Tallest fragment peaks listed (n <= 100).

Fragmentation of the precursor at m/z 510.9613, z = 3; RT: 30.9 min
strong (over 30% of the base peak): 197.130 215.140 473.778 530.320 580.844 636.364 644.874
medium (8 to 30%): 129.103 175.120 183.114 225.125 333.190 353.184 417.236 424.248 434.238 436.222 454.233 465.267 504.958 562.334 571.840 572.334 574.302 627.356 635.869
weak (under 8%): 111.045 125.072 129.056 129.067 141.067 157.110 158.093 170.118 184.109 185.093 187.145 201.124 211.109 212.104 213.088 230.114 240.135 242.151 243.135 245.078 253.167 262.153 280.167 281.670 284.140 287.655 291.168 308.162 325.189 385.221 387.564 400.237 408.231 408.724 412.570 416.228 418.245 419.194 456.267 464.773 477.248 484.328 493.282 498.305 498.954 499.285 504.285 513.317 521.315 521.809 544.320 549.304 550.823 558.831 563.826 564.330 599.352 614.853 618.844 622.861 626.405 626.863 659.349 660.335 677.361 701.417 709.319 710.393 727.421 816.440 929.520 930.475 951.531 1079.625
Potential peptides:
- ELQTIIRDKTASR [near certain, 99%]
Bond coverage: 12 of 12
Protein match: Uracil phosphoribosyltransferase homolog (UPRT, Q96BW1)
Location: 121-133
Residues whose order the peaks leave open: none
Labelled peaks:
- y10++, 580.84
- y11++, 644.87
- y8++, 473.78
- y11-NH3++, 636.36
- y9++, 530.32
- a2+, 215.14
- y4+, 434.24
- y5+, 562.33
- y7++, 417.24
- b3-H2O+, 353.18
- y11-H2O++, 635.87
- b2-H2O+, 225.13
- y10-NH3++, 572.33
- parent-H2O+++, 504.96
- y1+, 175.12
- y3+, 333.19
- b4-H2O+, 454.23
- y10-H2O++, 571.84
- y8-NH3++, 465.27
- internal IRDK, 513.32
- y6+, 677.36
- y9-NH3++, 521.81
- internal LQ, 242.15
- internal QT-H2O, 212.10
- y9-H2O++, 521.32
- y7-NH3++, 408.72
- y2+, 262.15
- y12++, 701.42
- b2+, 243.14
- y7-H2O++, 408.23
- y8-H2O++, 464.77
- y4-H2O+, 416.23
- y6-H2O+, 659.35
- y7-NH3+, 816.44
- internal QT, 230.11
- y8-NH3+, 929.52
- internal IRD, 385.22
- y5-H2O+, 544.32
- y1-NH3+, 158.09
- y5++, 281.67
- b8-H2O+, 951.53
- b9-H2O+, 1079.63
- internal TIIR, 484.33
- y10+++, 387.56
- y6-NH3+, 660.34
- y1-H2O+, 157.11
- internal IIRD, 498.31

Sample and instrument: Taxonomy: Homo sapiens. The digest was prepared with trypsin. Fragmentation used: HCD.